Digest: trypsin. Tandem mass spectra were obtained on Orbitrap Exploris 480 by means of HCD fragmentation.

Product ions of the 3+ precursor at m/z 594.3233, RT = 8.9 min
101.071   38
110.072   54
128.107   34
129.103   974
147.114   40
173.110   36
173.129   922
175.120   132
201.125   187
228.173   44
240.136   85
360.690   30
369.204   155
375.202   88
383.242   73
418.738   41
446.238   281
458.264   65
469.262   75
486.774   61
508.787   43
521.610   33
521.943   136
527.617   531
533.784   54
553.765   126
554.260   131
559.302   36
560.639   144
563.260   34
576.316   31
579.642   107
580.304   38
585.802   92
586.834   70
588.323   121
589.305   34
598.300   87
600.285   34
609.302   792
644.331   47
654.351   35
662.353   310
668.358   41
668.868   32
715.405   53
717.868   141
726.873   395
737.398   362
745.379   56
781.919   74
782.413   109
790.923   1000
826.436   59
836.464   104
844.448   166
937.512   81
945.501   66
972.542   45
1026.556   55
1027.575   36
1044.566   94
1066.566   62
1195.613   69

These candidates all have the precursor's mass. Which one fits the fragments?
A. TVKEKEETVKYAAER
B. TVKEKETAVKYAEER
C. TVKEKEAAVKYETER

Which one? A, TVKEKEETVKYAAER. In terms of matched b and y ions, the counts are 25 for A, 11 for B and 11 for C.

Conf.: 99%
Interpreted peaks: 790.923 = y13 2+; 173.129 = a2; 609.302 = y5; 527.617 = y13 3+; 726.873 = y12 2+; 737.398 = y6; 662.353 = y11 2+; 446.238 = y4; 201.125 = b2; 844.448 = b7; 369.204 = y6 2+; 560.639 = y14 3+; 717.868 = y12-H2O 2+; 175.120 = y1; 588.323 = p-H2O 3+; 782.413 = y13-NH3 2+; 836.464 = y7; 1044.566 = b9; 375.202 = y3; 598.300 = y10 2+; 937.512 = y8; 469.262 = y8 2+; 781.919 = y13-H2O 2+; 586.834 = b10 2+; 1195.613 = y10; 945.501 = b8; 458.264 = b4; 1066.566 = y9; 826.436 = b7-H2O; 1026.556 = b9-H2O; 533.784 = y9 2+; 715.405 = b6; 228.173 = VK internal; 418.738 = y7 2+; 668.358 = b11 2+; 589.305 = y10-H2O 2+; 360.690 = y6-NH3 2+